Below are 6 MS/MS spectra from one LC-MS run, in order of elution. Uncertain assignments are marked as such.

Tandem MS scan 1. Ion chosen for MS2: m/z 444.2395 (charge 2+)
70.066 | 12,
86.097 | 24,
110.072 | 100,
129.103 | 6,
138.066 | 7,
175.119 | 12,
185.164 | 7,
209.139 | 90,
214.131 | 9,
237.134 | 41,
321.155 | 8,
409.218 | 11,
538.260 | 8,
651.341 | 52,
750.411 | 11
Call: HVIEAYR, probability 99%
Calculated mass: 886.4661 Da | Share of listed intensity explained: 90%
Ion assignments:
70.066 | 12 (unknown),
86.097 | 24 (imm L/I),
110.072 | 100 (imm H),
129.103 | 6 (unknown),
138.066 | 7 (unknown),
175.119 | 12 (y1),
185.164 | 7 (unknown),
209.139 | 90 (a2),
214.131 | 9 (unknown),
237.134 | 41 (b2),
321.155 | 8 (y2-NH3),
409.218 | 11 (y3),
538.260 | 8 (y4),
651.341 | 52 (y5),
750.411 | 11 (y6)

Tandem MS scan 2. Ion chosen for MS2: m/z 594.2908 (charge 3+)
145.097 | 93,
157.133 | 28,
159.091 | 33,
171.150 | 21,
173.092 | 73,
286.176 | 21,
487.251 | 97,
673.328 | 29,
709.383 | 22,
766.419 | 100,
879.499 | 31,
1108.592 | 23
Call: TALAGEDDEAVKTAFDK, probability 90%
Calculated mass: 1779.8527 Da | Share of listed intensity explained: 42%
Ion assignments:
145.097 | 93 (a2),
157.133 | 28 (unknown),
159.091 | 33 (unknown),
171.150 | 21 (unknown),
173.092 | 73 (b2),
286.176 | 21 (b3),
487.251 | 97 (unknown),
673.328 | 29 (unknown),
709.383 | 22 (y6),
766.419 | 100 (unknown),
879.499 | 31 (y8),
1108.592 | 23 (unknown)

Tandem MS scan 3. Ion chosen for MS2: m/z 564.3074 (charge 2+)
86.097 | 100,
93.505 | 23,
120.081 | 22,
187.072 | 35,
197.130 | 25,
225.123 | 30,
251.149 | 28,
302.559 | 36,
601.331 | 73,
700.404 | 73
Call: DALQVTPLDR, probability 90%
Calculated mass: 1126.5982 Da | Share of listed intensity explained: 63%
Ion assignments:
86.097 | 100 (imm L/I),
93.505 | 23 (unknown),
120.081 | 22 (unknown),
187.072 | 35 (b2),
197.130 | 25 (unknown),
225.123 | 30 (unknown),
251.149 | 28 (unknown),
302.559 | 36 (unknown),
601.331 | 73 (y5),
700.404 | 73 (y6)

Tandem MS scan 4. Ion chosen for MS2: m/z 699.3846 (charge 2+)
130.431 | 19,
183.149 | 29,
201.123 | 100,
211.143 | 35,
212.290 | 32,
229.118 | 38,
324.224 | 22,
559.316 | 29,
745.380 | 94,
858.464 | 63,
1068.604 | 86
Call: DITPLLADAEALR, probability 90%
Calculated mass: 1396.7562 Da | Share of listed intensity explained: 91%
Ion assignments:
130.431 | 19 (unknown),
183.149 | 29 (int. PL-CO),
201.123 | 100 (a2),
211.143 | 35 (int. PL),
212.290 | 32 (unknown),
229.118 | 38 (b2),
324.224 | 22 (int. PLL),
559.316 | 29 (y5),
745.380 | 94 (y7),
858.464 | 63 (y8),
1068.604 | 86 (y10)

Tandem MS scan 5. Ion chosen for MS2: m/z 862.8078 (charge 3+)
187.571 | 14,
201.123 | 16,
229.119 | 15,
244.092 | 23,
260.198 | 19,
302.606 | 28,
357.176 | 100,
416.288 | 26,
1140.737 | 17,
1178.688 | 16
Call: LDQLAAQVAEDYEGKDLVLVGVLK, probability 60%
Ion assignments:
187.571 | 14 (unknown),
201.123 | 16 (a2),
229.119 | 15 (b2),
244.092 | 23 (int. DQ),
260.198 | 19 (y2),
302.606 | 28 (unknown),
357.176 | 100 (b3),
416.288 | 26 (y4),
1140.737 | 17 (y11),
1178.688 | 16 (unknown)

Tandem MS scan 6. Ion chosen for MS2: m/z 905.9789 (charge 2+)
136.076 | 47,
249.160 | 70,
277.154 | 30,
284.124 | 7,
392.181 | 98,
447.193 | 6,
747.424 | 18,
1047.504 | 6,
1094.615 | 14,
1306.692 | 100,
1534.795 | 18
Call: YIDLPDAYLSVTEALK, probability 65%; alternatively YIDLPDAYLSVTEAIK, probability 25%
Ion assignments for the leading candidate:
136.076 | 47 (imm Y),
249.160 | 70 (a2),
277.154 | 30 (b2),
284.124 | 7 (int. PDA),
392.181 | 98 (b3),
447.193 | 6 (unknown),
747.424 | 18 (y7),
1047.504 | 6 (unknown),
1094.615 | 14 (y10),
1306.692 | 100 (y12),
1534.795 | 18 (y14)

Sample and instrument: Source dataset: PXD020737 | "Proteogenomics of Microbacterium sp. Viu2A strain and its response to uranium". Organism: Microbacterium sp. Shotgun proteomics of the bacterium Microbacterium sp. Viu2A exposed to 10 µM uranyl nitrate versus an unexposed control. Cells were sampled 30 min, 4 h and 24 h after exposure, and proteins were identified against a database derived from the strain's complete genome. Experimental condition: strain: Viu2A. The proteins underwent trypsin digestion. The spectra were recorded on Q Exactive HF.